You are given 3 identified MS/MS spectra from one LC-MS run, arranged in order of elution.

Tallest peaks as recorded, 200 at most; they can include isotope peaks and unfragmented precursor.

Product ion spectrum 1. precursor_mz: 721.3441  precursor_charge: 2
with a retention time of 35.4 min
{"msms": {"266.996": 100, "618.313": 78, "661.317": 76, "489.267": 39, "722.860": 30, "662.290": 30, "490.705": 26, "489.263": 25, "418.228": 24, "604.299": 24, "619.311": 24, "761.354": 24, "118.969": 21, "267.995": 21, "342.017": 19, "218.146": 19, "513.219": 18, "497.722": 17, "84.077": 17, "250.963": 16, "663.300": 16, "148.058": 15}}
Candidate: KTSVSDYGDAAEAK
How sure: 0.90
Close rivals: n/a
Bonds covered: 6 of 13
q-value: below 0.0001
Fragment ions: 218.15 = y2, 418.23 = y4, 489.27 = y5, 604.30 = y6, 661.32 = y7, 618.31 = b6, 619.31 = b6 iso1

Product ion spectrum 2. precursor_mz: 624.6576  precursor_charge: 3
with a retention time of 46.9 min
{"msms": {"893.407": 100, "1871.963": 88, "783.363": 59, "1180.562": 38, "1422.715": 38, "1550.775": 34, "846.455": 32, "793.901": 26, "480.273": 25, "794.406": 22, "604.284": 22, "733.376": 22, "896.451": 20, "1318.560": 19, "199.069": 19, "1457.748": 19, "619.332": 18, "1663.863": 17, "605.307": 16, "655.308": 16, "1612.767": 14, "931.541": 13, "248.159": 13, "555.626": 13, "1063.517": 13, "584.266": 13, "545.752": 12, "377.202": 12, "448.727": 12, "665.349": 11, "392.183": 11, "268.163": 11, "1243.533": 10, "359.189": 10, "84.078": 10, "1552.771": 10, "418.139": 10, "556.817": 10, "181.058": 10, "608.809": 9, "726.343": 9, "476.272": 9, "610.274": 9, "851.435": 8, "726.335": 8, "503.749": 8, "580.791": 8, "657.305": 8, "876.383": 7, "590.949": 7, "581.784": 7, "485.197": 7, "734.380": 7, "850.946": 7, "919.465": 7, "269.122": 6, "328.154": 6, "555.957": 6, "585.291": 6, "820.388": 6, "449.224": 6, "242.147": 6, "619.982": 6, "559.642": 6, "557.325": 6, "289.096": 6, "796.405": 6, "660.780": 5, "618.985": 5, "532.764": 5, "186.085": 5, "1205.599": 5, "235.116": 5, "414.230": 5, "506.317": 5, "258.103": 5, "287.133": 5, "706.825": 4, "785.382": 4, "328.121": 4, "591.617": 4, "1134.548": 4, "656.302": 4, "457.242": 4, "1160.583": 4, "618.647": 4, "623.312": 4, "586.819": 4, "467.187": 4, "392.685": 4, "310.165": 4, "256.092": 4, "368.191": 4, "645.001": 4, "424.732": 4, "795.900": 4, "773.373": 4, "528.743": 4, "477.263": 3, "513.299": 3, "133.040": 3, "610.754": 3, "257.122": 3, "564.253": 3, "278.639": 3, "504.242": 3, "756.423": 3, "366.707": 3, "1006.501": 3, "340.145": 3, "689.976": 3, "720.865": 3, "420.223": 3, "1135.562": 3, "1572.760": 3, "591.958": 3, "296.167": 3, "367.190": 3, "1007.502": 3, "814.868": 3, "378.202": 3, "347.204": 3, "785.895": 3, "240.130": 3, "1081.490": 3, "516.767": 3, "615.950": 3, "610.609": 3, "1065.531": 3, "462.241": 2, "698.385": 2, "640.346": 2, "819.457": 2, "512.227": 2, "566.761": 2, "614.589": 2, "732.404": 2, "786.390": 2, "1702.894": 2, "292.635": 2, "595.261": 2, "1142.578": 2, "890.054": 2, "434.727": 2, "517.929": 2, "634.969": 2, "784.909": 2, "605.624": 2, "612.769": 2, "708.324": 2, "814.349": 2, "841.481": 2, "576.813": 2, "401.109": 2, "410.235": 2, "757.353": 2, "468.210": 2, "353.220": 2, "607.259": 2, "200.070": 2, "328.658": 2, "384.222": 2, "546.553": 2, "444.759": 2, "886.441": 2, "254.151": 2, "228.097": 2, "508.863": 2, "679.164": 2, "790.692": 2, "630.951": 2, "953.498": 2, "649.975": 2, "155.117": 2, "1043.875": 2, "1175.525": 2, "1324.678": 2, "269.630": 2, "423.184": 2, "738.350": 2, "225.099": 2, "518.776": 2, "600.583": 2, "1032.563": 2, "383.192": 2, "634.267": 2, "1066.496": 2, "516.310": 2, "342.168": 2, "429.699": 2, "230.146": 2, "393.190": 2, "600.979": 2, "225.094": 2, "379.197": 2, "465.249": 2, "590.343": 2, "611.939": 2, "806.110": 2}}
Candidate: ATIEQLQNAGIDRDTAR
How sure: 0.90
Close rivals: n/a
Bonds covered: 8 of 16
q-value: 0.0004
Fragment ions: 347.20 = y3, 367.19 = y6++, 846.46 = y7, 608.81 = y11++, 665.35 = y12++, 1457.75 = y13, 793.90 = y14++, 600.98 = y16+++, 886.44 = y8-NH3, 720.87 = y13-NH3++, 785.38 = y14-NH3++, 268.16 = b3-H2O, 618.65 = p-H2O+++, 1871.96 = p, 618.99 = p-H2O+++ iso1, 794.41 = y14++ iso1

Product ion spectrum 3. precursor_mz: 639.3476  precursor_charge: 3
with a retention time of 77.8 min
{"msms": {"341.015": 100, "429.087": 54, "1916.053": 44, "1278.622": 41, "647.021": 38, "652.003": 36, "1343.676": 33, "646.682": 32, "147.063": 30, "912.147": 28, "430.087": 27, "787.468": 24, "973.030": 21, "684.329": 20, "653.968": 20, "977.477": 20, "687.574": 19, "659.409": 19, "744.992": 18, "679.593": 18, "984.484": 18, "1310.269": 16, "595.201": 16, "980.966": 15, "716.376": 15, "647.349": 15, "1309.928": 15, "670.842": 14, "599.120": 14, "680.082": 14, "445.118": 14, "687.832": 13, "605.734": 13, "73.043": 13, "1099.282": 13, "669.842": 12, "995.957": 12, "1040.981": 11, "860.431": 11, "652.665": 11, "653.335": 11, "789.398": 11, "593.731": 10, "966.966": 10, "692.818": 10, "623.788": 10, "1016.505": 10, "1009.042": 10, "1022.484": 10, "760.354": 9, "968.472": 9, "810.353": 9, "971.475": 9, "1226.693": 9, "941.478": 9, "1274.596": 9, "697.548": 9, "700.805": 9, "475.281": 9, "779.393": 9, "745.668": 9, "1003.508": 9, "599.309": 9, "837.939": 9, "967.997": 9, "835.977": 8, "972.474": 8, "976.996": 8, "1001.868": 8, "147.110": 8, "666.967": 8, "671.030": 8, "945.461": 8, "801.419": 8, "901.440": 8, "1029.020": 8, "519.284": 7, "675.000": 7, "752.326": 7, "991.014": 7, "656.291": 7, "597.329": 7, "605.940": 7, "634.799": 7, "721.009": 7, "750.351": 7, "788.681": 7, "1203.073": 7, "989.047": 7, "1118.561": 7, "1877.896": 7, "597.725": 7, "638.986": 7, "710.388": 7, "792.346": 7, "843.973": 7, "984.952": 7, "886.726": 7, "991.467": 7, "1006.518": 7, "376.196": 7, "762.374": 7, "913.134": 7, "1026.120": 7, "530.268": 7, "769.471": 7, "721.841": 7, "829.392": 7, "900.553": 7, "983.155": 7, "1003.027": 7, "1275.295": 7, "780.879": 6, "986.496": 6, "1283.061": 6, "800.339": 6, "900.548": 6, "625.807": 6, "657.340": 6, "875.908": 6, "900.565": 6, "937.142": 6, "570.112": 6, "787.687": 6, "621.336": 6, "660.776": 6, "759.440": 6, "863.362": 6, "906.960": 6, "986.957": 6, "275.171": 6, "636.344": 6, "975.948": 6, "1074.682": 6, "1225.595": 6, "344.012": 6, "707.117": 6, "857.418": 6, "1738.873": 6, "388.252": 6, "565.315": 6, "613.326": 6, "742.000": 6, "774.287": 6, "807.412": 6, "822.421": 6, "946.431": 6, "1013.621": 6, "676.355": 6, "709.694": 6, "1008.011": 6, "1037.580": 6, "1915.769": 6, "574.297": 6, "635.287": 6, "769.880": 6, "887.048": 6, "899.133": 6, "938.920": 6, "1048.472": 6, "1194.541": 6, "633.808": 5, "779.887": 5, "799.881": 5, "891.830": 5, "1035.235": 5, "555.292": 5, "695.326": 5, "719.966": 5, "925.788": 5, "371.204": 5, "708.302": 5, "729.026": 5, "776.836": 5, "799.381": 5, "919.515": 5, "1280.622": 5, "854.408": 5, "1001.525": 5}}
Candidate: VFQGQDDLLLQALSIGAK
How sure: 0.90
Close rivals: n/a
Bonds covered: 5 of 17
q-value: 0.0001
Fragment ions: 275.17 = y3, 388.25 = y4, 659.41 = y7, 787.47 = y8, 900.55 = y9, 1016.51 = b9, 1916.05 = p

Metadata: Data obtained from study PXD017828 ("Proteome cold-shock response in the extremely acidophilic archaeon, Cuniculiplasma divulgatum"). The sample was obtained from Cuniculiplasma divulgatum. Cells bead-beaten in ammonium bicarbonate with protease inhibitors; RapiGest denaturation, DTT/iodoacetamide, overnight trypsin digestion; glycophosphorylase B standard spiked; nanoACQUITY UPLC with SYNAPT G2-Si label-free quantification. Conditions of this sample: strain: S5 (JCM 30642T); material: cells; medium: modified DSMZ medium 88. The peptides result from digestion with trypsin.